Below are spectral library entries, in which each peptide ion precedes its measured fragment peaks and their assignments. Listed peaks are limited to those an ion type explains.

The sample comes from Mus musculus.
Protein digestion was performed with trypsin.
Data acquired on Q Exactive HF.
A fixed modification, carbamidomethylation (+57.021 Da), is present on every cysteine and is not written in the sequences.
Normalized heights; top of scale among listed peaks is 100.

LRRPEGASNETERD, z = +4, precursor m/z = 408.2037
102.054	20	E immonium
112.088	5	R-NH3 immonium
175.120	10	b4(3+)
273.120	6	y2-NH3
290.146	14	y2
326.699	4	b5(2+)
355.209	4	b6(2+)
390.726	15	b7(2+)
401.180	11	y3-H2O
419.189	31	y3
425.241	8	b8-H2O(2+)
482.261	5	b9-H2O(2+)
520.238	28	y4
555.788	7	b10(2+)
839.488	26	a8
867.480	18	b8
953.527	19	a9
981.525	100	b9
How sure: 0.99